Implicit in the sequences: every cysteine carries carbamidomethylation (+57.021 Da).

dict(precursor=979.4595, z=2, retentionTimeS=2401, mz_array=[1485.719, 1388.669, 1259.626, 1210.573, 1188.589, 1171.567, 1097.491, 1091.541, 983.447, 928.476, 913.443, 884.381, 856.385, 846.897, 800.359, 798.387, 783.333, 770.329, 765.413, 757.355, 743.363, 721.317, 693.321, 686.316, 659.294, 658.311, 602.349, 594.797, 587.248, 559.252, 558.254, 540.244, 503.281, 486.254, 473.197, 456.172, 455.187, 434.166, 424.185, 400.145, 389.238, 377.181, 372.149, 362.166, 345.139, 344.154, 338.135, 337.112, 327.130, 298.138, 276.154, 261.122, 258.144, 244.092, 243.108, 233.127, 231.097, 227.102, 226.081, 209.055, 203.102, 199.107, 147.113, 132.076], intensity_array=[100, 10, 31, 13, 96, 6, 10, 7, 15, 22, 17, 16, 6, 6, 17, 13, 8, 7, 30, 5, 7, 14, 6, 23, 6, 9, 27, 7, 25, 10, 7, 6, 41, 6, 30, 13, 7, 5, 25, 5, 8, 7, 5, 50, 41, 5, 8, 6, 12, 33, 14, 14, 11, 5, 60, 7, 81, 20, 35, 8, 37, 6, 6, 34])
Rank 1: TENQPEAPYYYVNIEK
ID confidence: secure, 99%
Could also be: -
PTMs: none; Elemental formula: C89H128N20O30; Calculated mass: 1956.9105 Da; Precursor error: -3.1 ppm; Explained intensity: 80%; Order not shown by the fragments: T1-E2
Identified fragments: 147.113 [y(1)]; 199.107 [internal PE-CO]; 203.102 [a(2)]; 226.081 [internal EN-H2O]; 227.102 [internal PE]; 231.097 [b(2)]; 233.127 [internal PY-CO]; 243.108 [internal NQ]; 244.092 [internal EN]; 258.144 [y(2)-H2O]; 261.122 [internal PY]; 276.154 [y(2)]; 298.138 [internal PEA]; 327.130 [b(3)-H2O]; 345.139 [b(3)]; 372.149 [internal ENQ]; 377.181 [internal YVN]; 389.238 [y(3)]; 424.185 [internal PYY]; 455.187 [b(4)-H2O]; 456.172 [b(4)-NH3]; 473.197 [b(4)]; 486.254 [y(4)-NH3]; 503.281 [y(4)]; 540.244 [internal YYVN]; 558.254 [internal PEAPY]; 587.248 [internal PYYY]; 594.797 [y(9)++]; 602.349 [y(5)]; 686.316 [internal PYYYV]; 721.317 [internal PEAPYY]; 743.363 [y(12)++]; 765.413 [y(6)]; 770.329 [b(7)]; 798.387 [y(13)-H2O++]; 800.359 [internal PYYYVN]; 928.476 [y(7)]; 1091.541 [y(8)]; 1171.567 [y(9)-NH3]; 1188.589 [y(9)]; 1259.626 [y(10)]; 1388.669 [y(11)]; 1485.719 [y(12)]

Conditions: Recorded for this sample: run type: standard. Note that fragmentation was by HCD. Material: synthetic peptides.